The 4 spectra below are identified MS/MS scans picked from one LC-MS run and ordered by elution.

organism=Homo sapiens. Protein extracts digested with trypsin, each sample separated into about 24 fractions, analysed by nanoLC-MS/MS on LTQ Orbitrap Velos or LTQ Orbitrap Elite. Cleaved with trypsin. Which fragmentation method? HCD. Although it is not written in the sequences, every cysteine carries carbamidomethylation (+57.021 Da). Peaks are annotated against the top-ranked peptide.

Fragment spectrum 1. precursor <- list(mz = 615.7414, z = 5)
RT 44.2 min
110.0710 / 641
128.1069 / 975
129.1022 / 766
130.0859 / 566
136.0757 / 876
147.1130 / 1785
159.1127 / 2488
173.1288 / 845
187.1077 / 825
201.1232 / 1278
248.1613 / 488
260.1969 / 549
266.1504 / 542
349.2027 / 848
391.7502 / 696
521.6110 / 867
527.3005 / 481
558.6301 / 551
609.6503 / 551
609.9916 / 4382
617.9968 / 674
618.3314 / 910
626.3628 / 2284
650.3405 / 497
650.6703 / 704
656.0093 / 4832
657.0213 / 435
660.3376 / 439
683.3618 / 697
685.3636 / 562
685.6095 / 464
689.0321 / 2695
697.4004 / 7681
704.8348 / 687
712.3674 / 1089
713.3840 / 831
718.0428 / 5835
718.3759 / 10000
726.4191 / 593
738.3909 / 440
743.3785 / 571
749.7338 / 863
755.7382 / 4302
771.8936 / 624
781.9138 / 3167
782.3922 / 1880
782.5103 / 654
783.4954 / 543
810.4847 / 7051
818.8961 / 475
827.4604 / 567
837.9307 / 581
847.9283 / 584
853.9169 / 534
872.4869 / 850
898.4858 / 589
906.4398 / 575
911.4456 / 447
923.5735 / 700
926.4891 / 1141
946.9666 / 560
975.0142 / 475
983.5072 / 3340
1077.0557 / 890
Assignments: 147.1130 (y1 +K), 260.1969 (y2 +L), 872.4869 (y8), 926.4891 (y17²⁺), 617.9968 (y17³⁺), 983.5072 (y18²⁺ +N), 656.0093 (y18³⁺), 689.0321 (y19³⁺ +V), 718.0428 (y20³⁺ +S), 755.7382 (y21³⁺ +L), 626.3628 (b6), 697.4004 (b7 +A), 349.2027 (b7²⁺), 810.4847 (b8 +I), 923.5735 (b9 +L), 129.1022 (y1-H2O), 130.0859 (y1-NH3), 159.1127 (int(SV-CO)), 173.1288 (int(LS-CO)), 187.1077 (int(SV)), 201.1232 (int(LS)), 110.0710 (Imm-H), 618.3314 (y17³⁺+i), 718.3759 (y20³⁺+i)
First choice: ALRLGDAILSVNGTDLRQATHDQAVQALK, 90%
Intensity explained: 66% | Bond coverage: 10 of 28 | Protein match: Beta-2-syntrophin (SNTB2, Q13425)

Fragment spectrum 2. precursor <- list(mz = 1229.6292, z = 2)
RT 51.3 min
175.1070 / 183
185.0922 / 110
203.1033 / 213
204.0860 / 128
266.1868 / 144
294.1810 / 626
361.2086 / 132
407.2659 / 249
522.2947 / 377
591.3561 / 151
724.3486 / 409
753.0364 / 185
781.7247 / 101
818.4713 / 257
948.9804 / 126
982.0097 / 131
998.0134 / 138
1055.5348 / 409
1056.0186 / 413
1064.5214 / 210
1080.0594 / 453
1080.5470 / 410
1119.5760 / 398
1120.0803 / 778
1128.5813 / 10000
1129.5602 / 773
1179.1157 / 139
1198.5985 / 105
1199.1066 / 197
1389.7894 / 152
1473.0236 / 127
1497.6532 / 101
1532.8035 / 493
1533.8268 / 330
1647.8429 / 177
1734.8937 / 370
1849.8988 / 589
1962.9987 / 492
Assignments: 361.2086 (y3 +VDK), 818.4713 (y7), 1532.8035 (y13), 1647.8429 (y14 +D), 1734.8937 (y15 +S), 1849.8988 (y16 +D), 1962.9987 (y17 +L), 982.0097 (y17²⁺), 1080.0594 (y19²⁺ +PV), 1128.5813 (y20²⁺ +P), 1179.1157 (y21²⁺ +T), 203.1033 (b2 +TT), 1119.5760 (y20-H2O²⁺), 1120.0803 (y20-NH3²⁺), 185.0922 (b2-H2O), 591.3561 (b6-H2O), 175.1070 (a2), 294.1810 (int(PPV)), 407.2659 (int(PPVL)), 522.2947 (int(PPVLD))
First choice: TTPPVLDSDGSFFLYSRLTVDK, 90%
Intensity explained: 79% | Bond coverage: 10 of 21 | Protein match: Immunoglobulin heavy constant gamma 4 (IGHG4, P01861)

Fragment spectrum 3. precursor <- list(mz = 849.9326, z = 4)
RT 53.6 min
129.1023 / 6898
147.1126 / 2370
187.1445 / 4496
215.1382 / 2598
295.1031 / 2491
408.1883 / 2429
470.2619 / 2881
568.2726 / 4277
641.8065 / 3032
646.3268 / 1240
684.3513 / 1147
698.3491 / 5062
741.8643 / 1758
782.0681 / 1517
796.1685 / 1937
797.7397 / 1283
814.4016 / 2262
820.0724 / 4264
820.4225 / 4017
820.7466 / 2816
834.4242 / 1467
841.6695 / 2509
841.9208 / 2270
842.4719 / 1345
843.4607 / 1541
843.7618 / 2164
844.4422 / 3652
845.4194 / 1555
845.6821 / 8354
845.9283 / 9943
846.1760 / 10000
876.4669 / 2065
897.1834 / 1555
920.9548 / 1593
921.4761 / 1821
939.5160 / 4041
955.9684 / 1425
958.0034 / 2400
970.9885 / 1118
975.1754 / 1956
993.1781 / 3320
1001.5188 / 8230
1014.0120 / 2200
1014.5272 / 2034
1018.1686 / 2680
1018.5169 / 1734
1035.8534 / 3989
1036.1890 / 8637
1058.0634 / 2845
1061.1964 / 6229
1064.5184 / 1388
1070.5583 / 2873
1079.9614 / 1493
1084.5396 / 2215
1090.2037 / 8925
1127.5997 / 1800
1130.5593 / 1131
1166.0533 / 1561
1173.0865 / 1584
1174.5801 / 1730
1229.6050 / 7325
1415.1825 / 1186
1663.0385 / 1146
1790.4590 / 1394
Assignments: 147.1126 (y1 +K), 842.4719 (y7), 939.5160 (y8 +P), 470.2619 (y8²⁺), 876.4669 (y15²⁺), 958.0034 (y16²⁺ +Y), 1001.5188 (y17²⁺ +S), 1058.0634 (y18²⁺ +I), 1035.8534 (y27³⁺), 1090.2037 (y28³⁺ +Y), 568.2726 (b10²⁺), 641.8065 (b11²⁺ +F), 698.3491 (b12²⁺ +I), 741.8643 (b13²⁺ +S), 782.0681 (b20³⁺), 1229.6050 (b21²⁺ +N), 820.0724 (b21³⁺), 129.1023 (y1-H2O), 814.4016 (b14-H2O²⁺), 845.4194 (precursor-H2O⁴⁺), 845.6821 (precursor-NH3⁴⁺), 845.9283 (precursor-NH3⁴⁺+i), 846.1760 (precursor-NH3⁴⁺+2i), 1036.1890 (y27³⁺+i)
First choice: KYEGGRELSDFISYLQREATNPPVIQEEK, 90%
Intensity explained: 57% | Bond coverage: 11 of 28 | Protein match: Protein disulfide-isomerase A3 (PDIA3, P30101)

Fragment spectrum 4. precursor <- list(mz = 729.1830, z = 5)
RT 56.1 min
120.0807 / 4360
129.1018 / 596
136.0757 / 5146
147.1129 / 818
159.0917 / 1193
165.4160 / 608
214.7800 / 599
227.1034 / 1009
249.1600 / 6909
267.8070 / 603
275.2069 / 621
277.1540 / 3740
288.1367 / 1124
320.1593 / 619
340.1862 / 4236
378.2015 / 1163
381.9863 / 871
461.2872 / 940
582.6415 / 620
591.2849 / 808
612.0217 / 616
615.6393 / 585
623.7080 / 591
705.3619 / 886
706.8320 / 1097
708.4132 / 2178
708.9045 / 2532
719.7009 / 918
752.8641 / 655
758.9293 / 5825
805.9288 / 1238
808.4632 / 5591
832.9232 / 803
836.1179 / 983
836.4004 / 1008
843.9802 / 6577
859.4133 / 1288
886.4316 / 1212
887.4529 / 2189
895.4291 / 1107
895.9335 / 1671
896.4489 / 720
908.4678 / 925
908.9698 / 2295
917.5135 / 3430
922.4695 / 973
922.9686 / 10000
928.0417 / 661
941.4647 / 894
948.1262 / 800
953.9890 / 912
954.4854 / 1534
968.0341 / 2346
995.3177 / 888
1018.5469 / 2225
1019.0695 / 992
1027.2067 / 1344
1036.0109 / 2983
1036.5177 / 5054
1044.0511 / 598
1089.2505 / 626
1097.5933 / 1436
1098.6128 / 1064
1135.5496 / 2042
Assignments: 147.1129 (y1 +K), 275.2069 (y2 +K), 461.2872 (y3 +W), 705.3619 (y5 +ED), 708.4132 (y12²⁺), 758.9293 (y13²⁺ +T), 808.4632 (y14²⁺ +V), 843.9802 (y15²⁺ +A), 917.5135 (y16²⁺ +F), 612.0217 (y16³⁺), 968.0341 (y17²⁺ +T), 1018.5469 (y18²⁺ +T), 1097.5933 (y20²⁺ +GT), 836.1179 (y23³⁺ +PSQ), 277.1540 (b2 +YL), 378.2015 (b3 +T), 1135.5496 (b9), 752.8641 (b13²⁺), 129.1018 (y1-H2O), 895.4291 (b16-H2O²⁺), 895.9335 (b16-NH3²⁺), 249.1600 (a2), 227.1034 (int(EP)), 288.1367 (int(TW)), 320.1593 (int(TFA)), 120.0807 (Imm-F), 136.0757 (Imm-Y), 159.0917 (Imm-W)
First choice: YLTWASRQEPSQGTTTFAVTSILRVAAEDWKK selected as M+1, 90%
Intensity explained: 54% | Bond coverage: 16 of 31 | Protein match: Immunoglobulin heavy constant alpha 1 (IGHA1, P01876)